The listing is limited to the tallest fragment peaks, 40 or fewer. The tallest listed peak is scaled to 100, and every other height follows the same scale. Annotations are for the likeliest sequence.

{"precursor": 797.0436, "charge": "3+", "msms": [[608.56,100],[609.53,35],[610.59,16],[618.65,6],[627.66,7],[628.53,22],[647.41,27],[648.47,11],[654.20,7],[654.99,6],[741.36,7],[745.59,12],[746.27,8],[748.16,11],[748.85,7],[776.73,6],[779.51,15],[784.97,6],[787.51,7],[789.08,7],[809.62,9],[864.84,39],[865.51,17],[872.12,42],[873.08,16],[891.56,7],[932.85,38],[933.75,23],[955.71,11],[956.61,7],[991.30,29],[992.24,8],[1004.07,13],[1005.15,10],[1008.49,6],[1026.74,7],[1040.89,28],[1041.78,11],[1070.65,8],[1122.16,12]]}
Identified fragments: 647.41 = b5, 648.47 = b5+i, 745.59 = b12^2, 809.62 = b13^2, 872.12 = y14^2, 955.71 = b15^2, 991.30 = b16^2, 1040.89 = b17^2, 1122.16 = b18^2
First choice: RYQAKPPPEFC(+57.02)DQYEAVYK, probability 0.40
Precursor neutral mass: 2388.109 Da

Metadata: Derived from Chlamydomonas reinhardtii. The sample: run type: fraction series; strain: UTEX 2337 (cell wall-less); material: whole cells; extract: nuclear extract (CelLytic PN kit); method: size exclusion fractionation (BioSep-SEC-s4000), Orbitrap Fusion; fraction: 34. Enzyme used for proteolysis: trypsin. Fragment tolerance: 0.5 m/z.